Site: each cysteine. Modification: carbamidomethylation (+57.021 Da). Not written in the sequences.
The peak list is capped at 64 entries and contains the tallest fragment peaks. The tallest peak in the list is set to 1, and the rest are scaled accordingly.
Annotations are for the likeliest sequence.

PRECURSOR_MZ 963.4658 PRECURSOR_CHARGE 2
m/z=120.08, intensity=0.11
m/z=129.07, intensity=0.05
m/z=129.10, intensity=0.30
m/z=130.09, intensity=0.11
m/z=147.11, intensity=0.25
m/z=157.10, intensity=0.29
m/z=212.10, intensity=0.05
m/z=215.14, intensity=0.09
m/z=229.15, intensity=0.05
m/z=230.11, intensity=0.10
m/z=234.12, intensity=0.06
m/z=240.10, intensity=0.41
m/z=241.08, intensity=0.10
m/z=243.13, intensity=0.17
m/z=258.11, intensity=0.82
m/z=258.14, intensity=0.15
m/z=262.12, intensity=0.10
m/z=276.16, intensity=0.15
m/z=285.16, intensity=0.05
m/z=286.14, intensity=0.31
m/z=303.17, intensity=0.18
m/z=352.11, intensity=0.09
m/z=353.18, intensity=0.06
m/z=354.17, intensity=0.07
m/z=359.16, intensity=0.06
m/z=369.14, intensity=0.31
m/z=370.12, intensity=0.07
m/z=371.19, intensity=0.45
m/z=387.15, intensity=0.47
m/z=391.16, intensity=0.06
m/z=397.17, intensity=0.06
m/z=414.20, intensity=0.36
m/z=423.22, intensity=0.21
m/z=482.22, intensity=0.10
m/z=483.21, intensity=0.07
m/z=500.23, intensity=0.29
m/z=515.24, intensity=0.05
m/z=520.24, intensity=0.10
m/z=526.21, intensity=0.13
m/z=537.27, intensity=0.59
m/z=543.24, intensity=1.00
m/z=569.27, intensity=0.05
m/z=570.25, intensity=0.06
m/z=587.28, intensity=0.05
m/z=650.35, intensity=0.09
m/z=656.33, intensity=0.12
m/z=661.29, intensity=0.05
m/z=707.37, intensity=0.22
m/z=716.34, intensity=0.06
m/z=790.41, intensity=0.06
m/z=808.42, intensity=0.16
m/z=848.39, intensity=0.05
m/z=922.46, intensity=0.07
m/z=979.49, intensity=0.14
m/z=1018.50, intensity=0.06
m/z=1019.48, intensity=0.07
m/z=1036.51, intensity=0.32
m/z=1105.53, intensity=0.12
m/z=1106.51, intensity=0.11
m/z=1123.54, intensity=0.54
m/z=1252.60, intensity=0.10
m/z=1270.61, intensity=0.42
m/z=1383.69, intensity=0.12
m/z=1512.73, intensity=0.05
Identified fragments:
147.11	y1
276.16	y2
423.22	y3
537.27	y4
650.35	y5
707.37	y6
808.42	y7
922.46	y8
979.49	y9
1036.51	y10
1123.54	y11
1270.61	y12
1383.69	y13
1512.73	y14
157.10	b1
286.14	b2
414.20	b3
543.24	b4
656.33	b5
130.09	y1-NH3
520.24	y4-NH3
790.41	y7-H2O
1018.50	y10-H2O
1019.48	y10-NH3
1105.53	y11-H2O
1106.51	y11-NH3
1252.60	y12-H2O
397.17	b3-NH3
526.21	b4-NH3
129.10	a1
258.14	a2
515.24	a4
215.14	int. EL-CO
230.11	int. EQ-CO
234.12	int. NF-CO
240.10	int. EQ-H2O
243.13	int. EL
258.11	int. EQ
262.12	int. NF
285.16	int. GIN
353.18	int. QEL-H2O
369.14	int. EQE-H2O
371.19	int. QEL
387.15	int. EQE
391.16	int. NFE
500.23	int. EQEL
120.08	imm(F)
Sequence: (+43.01)-LEQELFSGGNTGINFEK (high)
Mass error: +0.2 ppm; Matched intensity: 90%

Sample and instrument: Organism(s): Homo sapiens. Proteins were digested with trypsin. MS2 fragmentation method: HCD.